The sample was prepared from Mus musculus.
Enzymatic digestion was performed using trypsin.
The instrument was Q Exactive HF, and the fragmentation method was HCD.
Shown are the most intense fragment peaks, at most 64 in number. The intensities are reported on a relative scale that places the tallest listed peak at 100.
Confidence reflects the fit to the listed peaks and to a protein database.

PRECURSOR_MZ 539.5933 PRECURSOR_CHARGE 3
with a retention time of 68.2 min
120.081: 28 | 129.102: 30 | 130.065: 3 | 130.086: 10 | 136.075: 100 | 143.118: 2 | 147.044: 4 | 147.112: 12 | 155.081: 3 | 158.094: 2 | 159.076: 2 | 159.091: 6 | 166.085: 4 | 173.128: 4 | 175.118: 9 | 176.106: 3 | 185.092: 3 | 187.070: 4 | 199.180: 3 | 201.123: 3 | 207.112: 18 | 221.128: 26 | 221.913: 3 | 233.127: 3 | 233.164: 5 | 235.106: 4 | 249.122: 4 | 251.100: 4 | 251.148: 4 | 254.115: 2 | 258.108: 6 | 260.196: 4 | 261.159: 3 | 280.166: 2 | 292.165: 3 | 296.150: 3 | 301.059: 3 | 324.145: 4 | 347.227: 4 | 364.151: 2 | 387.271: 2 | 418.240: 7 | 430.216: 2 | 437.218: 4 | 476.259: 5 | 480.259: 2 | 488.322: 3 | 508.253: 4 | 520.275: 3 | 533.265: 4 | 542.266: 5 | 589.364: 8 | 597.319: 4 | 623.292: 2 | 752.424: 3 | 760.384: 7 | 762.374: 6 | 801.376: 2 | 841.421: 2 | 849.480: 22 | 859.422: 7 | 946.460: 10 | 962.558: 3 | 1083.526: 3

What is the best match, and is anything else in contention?
YADALHWYSYSLK (very high)

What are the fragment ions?
147.112 [y1], 260.196 [y2], 347.227 [y3], 597.319 [y5], 760.384 [y6], 946.460 [y7], 1083.526 [y8], 542.266 [y8^2], 235.106 [b2], 129.102 [y1-H2O], 130.086 [y1-NH3], 533.265 [y8-H2O^2], 207.112 [a2], 159.076 [int. AD-CO], 173.128 [int. SL-CO], 187.070 [int. AD], 201.123 [int. SL], 251.100 [int. YS], 251.148 [int. LH], 258.108 [int. ADA], 296.150 [int. HW-CO], 324.145 [int. HW], 136.075 [imm Y], 159.091 [imm W]

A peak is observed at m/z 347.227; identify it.
The ion y3 accounts for m/z 347.227: the last 3 residues (SLK), charge 1+.